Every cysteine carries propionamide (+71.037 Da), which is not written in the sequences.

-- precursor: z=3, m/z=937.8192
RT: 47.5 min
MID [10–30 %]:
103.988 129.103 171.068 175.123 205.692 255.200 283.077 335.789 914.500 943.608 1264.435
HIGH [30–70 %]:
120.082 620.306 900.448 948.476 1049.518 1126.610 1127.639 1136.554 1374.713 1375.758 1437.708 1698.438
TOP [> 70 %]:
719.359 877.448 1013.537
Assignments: 620.306 is y(6); 719.359 is y(7); 877.448 is y(9); 948.476 is y(10); 1049.518 is y(11); 1136.554 is y(12); 1437.708 is y(15); 900.448 is b(8); 1013.537 is b(9); 1126.610 is b(10); 1374.713 is b(12); 120.082 is imm(F)
Interpretation: ASDREILDLIFTPGFSTAGTVSDVSGR 90%
PTMs: none
Formula: C122H195N33O43
Calculated mass: 2810.4087 Da
Error: +9.6 ppm
Backbone bonds with an ion: 10 of 26
Protein match: Chemotaxis protein CheA (SAMN02745219_02756, A0A1M6K131)
Precursor neutral mass: 2810.436 Da

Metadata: The sample under study is from Desulfofundulus sp. TPOSR. Peptides were produced with trypsin as the protease. Data were collected with HCD fragmentation on Orbitrap Exploris 480.